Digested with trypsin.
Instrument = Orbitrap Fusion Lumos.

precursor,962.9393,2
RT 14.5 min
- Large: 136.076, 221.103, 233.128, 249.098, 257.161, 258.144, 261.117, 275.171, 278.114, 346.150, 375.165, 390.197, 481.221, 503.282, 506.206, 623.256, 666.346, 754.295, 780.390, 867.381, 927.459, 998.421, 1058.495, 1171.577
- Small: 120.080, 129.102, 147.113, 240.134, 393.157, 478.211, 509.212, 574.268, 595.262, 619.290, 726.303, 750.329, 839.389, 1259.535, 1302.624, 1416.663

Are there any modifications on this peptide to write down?
Yes. Present: cyclisation to pyroglutamate on the N-terminus.

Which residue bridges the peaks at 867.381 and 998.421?
The spacing comes out at 131.040. That corresponds to methionine (M), residue mass 131.040.

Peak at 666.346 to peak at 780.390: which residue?
They sit 114.044 apart, and that matches asparagine (N) (residue mass 114.043).

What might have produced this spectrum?
- [Gln->pyro-Glu]-QHPYNMIMFNYLDQK 0.99

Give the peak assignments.
Imm-F (120.080); y1-H2O+ (129.102); Imm-Y (136.076); y1+ (147.113); a2+ (221.103); b2+ (249.098); y2-H2O+ (257.161); y2-NH3+ (258.144); y2+ (275.171); internal YN (278.114); b3+ (346.150); internal PYN (375.165); y3+ (390.197); internal MFN (393.157); a4+ (481.221); y4+ (503.282); internal PYNM (506.206); b4+ (509.212); a5+ (595.262); internal PYNMI (619.290); b5+ (623.256); y5+ (666.346); a6+ (726.303); internal PYNMIM (750.329); b6+ (754.295); y6+ (780.390); a7+ (839.389); b7+ (867.381); y7+ (927.459); b8+ (998.421); y8+ (1058.495); y9+ (1171.577); b10+ (1259.535); y10+ (1302.624); y11+ (1416.663)

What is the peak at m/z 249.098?
The m/z 249.098 peak is b2+, meaning the first 2 residues (QH), charge 1+.

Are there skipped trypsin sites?
No missed cleavages.

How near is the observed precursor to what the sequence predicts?
Error in ppm: -0.4 (calculated m/z 962.9397).

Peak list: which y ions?
y1, y2, y3, y4, y5, y6, y7, y8, y9, y10 and y11.